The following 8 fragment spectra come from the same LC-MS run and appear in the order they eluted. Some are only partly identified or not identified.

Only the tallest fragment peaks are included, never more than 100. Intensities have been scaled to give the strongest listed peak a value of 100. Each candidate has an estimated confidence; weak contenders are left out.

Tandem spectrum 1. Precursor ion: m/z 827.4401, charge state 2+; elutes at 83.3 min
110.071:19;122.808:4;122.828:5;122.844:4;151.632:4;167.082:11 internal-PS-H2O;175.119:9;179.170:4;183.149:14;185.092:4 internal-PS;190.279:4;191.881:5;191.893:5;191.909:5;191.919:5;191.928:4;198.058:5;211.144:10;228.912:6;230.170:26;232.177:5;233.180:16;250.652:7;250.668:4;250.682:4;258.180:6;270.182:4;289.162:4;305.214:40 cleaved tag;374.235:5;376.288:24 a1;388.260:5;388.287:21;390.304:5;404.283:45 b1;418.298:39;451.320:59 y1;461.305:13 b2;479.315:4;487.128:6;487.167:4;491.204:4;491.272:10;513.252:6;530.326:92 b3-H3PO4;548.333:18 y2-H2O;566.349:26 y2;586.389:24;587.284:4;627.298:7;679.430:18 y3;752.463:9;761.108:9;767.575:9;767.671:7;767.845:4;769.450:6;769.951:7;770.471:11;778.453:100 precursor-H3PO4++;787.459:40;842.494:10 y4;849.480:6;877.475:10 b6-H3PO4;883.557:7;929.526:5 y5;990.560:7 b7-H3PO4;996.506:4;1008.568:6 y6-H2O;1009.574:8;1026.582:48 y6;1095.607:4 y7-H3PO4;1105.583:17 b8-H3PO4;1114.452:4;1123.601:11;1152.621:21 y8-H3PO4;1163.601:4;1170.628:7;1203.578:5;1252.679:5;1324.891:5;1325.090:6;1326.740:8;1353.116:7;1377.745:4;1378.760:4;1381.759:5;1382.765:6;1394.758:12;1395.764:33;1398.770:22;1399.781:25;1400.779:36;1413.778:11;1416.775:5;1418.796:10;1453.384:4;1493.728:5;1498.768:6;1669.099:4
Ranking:
  [TMTpro]-VGS[Phospho]PSYLDK[TMTpro] 99%
Backbone bonds with an ion: 8 of 8
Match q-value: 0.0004
Stretches of unproven order: none

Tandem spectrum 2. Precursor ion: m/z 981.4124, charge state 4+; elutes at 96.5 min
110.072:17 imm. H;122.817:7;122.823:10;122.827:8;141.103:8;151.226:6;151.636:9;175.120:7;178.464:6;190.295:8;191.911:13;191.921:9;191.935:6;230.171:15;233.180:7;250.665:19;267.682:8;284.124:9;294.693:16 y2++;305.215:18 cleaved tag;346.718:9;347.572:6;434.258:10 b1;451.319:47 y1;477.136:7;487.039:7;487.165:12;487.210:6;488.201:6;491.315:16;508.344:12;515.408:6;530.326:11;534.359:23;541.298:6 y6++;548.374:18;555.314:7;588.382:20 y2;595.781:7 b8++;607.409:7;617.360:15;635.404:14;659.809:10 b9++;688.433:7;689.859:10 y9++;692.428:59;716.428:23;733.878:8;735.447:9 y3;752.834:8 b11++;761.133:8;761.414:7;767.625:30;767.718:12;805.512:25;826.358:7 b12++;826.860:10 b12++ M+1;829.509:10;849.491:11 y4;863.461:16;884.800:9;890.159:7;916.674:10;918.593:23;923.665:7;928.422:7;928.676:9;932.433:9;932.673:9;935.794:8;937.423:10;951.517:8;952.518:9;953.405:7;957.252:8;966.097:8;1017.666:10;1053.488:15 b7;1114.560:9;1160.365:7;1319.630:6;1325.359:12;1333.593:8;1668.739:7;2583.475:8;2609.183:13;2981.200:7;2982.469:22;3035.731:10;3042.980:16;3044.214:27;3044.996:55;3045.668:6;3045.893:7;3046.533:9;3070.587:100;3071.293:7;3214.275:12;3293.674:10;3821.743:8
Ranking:
  [TMTpro]-ELSGSC[Carbamidomethyl]DHQEGM[Oxidation]SS[Phospho]DDELS[Phospho]PAEMTNFHK[TMTpro] 45%
  [TMTpro]-ELSGSC[Carbamidomethyl]DHQEGM[Oxidation]S[Phospho]SDDELS[Phospho]PAEMTNFHK[TMTpro] 30%
  [TMTpro]-ELSGSC[Carbamidomethyl]DHQEGM[Oxidation]S[Phospho]S[Phospho]DDELSPAEMTNFHK[TMTpro] 10%

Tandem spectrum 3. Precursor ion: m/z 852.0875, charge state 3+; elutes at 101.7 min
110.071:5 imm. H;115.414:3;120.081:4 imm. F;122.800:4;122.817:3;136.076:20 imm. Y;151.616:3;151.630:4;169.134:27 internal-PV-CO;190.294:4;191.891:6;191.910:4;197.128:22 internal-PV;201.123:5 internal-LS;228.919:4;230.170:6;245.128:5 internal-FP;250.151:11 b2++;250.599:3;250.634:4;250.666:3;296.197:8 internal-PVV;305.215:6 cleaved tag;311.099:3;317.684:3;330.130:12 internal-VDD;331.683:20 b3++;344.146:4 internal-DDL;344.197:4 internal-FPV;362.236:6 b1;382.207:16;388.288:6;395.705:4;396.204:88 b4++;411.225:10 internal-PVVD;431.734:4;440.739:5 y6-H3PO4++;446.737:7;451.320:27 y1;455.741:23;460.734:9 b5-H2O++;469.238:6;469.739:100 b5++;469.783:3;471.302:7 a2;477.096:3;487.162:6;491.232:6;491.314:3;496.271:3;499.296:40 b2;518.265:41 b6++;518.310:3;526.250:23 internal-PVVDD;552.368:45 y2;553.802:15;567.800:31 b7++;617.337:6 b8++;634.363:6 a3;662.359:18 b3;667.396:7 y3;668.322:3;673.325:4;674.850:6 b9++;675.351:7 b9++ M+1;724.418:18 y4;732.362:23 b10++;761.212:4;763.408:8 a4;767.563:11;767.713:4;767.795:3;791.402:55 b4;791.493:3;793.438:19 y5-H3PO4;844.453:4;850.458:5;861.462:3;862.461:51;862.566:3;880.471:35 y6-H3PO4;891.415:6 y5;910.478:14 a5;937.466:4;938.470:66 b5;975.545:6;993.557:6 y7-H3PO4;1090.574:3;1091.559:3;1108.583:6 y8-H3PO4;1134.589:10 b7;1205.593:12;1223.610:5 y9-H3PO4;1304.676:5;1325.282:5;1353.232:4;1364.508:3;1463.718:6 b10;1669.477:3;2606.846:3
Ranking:
  [TMTpro]-GHYEFPVVDDLSS[Phospho]GDTK[TMTpro] 99%
Backbone bonds with an ion: 15 of 16
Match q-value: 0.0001
Stretches of unproven order: L11-S12

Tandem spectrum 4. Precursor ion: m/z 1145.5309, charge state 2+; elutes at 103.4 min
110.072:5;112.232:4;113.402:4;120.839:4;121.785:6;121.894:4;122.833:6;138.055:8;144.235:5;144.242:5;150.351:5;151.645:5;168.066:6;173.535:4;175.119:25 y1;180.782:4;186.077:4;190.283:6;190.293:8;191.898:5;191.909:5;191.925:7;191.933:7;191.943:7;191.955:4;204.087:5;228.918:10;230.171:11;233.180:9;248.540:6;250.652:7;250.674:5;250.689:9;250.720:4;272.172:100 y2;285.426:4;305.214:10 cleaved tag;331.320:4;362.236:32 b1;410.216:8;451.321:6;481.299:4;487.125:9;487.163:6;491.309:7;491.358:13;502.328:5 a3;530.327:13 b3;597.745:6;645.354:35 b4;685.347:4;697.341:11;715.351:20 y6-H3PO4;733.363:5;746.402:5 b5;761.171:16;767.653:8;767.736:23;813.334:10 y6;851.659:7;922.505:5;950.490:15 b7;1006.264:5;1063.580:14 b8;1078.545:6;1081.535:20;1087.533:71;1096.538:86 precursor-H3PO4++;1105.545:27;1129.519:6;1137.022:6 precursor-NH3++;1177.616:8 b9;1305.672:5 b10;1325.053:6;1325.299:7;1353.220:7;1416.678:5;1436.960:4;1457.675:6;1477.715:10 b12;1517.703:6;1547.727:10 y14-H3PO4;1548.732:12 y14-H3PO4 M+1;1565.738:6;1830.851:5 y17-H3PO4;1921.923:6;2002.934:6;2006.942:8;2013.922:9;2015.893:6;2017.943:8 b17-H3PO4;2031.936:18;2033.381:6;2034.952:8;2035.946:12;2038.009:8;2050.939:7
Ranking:
  [TMTpro]-GPADTGFLNQGDTWSS[Phospho]PR 90%
  [TMTpro]-GPADTGFLNQGDTWS[Phospho]SPR 5%
Backbone bonds with an ion: 11 of 17
Stretches of unproven order: P2-A3, G6-F7, G11-D12, T13-S16

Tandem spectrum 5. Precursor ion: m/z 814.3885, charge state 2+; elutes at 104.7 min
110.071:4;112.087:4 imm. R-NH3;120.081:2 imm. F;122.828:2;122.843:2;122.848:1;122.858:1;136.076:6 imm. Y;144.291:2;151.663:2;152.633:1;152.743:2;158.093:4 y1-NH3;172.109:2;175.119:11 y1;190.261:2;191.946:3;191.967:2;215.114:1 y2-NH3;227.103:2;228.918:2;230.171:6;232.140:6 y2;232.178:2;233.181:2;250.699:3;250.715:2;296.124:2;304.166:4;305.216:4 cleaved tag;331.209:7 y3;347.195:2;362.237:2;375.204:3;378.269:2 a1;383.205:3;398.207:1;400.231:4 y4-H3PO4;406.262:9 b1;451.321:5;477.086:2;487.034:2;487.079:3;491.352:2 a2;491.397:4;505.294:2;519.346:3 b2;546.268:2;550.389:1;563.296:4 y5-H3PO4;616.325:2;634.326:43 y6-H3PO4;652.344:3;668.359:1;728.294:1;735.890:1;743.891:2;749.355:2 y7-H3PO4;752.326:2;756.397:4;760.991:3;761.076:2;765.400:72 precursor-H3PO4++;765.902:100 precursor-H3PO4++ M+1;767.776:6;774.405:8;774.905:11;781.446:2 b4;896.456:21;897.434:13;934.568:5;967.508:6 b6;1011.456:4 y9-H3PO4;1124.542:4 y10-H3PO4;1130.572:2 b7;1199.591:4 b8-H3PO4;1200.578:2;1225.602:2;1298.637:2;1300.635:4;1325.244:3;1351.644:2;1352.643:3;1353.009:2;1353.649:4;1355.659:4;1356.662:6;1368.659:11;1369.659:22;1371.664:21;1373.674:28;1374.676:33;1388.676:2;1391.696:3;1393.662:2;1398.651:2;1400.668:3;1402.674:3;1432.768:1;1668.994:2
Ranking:
  [TMTpro]-TIDFDAYS[Phospho]VGR 99%
Backbone bonds with an ion: 8 of 10
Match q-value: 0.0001
Stretches of unproven order: D3-F4, D5-A6

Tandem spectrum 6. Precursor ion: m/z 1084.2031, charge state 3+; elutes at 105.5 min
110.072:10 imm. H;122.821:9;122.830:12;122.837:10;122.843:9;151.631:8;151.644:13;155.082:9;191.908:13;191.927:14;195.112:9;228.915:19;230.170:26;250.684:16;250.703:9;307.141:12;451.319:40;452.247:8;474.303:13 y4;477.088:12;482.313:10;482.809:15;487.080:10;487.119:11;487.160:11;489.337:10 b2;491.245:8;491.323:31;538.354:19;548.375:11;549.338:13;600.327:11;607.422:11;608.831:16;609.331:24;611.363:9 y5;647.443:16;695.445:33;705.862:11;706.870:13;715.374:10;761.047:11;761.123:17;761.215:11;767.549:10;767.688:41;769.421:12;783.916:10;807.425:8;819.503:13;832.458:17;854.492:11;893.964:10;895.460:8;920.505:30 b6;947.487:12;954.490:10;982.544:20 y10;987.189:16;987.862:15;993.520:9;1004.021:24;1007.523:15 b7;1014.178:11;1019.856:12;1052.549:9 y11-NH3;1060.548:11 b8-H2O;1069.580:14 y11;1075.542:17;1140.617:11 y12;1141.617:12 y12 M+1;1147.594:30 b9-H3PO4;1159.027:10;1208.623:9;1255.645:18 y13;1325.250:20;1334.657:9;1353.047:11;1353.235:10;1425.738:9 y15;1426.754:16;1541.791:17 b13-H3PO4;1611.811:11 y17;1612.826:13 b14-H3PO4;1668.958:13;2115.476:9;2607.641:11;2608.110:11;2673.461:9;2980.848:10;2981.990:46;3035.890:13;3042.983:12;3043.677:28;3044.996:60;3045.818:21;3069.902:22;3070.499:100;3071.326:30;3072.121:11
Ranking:
  [TMTpro]-ALNTTDSAS[Phospho]PPSLADGIDASGGGSIHVISR 75%
  [TMTpro]-ALNTTDS[Phospho]ASPPSLADGIDASGGGSIHVISR 5%
  none of these 20%

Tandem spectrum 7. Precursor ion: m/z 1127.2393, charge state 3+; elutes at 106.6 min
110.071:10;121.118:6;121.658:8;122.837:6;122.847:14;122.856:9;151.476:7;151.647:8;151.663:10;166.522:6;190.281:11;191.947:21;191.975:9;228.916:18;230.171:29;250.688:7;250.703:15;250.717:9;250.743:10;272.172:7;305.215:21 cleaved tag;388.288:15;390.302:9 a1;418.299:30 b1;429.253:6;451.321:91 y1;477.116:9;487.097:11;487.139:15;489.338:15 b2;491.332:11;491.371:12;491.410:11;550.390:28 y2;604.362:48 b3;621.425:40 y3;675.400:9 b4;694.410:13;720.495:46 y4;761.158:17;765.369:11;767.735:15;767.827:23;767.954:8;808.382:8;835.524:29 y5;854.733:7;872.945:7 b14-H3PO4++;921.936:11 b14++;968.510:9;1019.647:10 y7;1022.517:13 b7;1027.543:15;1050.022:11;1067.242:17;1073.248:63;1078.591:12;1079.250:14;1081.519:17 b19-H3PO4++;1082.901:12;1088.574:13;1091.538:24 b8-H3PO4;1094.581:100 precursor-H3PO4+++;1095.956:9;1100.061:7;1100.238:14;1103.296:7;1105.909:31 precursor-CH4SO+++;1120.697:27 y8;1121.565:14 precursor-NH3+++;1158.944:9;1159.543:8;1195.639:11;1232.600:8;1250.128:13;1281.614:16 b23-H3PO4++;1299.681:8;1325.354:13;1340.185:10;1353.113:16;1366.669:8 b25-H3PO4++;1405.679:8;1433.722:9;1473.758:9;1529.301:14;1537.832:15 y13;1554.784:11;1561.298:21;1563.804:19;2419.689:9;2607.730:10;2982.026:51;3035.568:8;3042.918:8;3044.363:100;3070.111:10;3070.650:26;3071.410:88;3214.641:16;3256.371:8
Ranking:
  [TMTpro]-LADAM[Oxidation]AES[Phospho]PSRDVVGSGTDTALDVAVK[TMTpro] 90%
  [TMTpro]-LADAM[Oxidation]AESPS[Phospho]RDVVGSGTDTALDVAVK[TMTpro] 5%
Backbone bonds with an ion: 13 of 26
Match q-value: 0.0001
Stretches of unproven order: M5-E7, S8-V14, G15-D19, A21-L22

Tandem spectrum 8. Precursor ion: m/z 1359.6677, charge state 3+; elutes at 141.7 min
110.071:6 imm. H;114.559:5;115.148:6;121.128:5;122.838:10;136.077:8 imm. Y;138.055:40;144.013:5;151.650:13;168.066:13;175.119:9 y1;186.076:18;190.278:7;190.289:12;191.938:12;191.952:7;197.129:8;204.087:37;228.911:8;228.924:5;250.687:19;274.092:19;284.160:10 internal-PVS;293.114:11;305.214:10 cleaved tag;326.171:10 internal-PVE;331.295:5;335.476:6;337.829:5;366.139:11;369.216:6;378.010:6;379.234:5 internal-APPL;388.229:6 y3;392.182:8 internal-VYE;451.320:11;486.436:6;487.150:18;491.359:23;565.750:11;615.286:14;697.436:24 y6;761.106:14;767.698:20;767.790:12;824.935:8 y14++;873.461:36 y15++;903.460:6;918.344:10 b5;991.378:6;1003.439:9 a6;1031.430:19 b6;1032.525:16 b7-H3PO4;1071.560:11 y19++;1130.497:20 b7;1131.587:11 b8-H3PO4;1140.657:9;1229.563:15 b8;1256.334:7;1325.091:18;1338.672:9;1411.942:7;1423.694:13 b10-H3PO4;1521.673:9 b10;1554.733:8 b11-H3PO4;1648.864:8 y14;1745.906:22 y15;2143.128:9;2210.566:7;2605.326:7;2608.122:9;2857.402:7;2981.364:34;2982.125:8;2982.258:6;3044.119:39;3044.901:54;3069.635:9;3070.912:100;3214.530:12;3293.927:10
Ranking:
  [TMTpro]-S[Phospho]DSDEIVVYEMPVSPVEAPPLTQC[Carbamidomethyl]THNPLVNVR 85%
  [TMTpro]-SDS[Phospho]DEIVVYEMPVSPVEAPPLTQC[Carbamidomethyl]THNPLVNVR 5%
Backbone bonds with an ion: 11 of 32
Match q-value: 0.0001
Stretches of unproven order: S1-E5, Y9-E10, M11-S14, P15-A18, P20-N27, P28-V30, N31-V32

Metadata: Sample organism: Mus musculus. Experimental condition: material: whole brain; time: postnatal day 21; extract: phosphopeptide immunoaffinity enrichment. Digestion of the proteins employed trypsin. The fragmentation method was HCD, and the measurements were made on Orbitrap Fusion.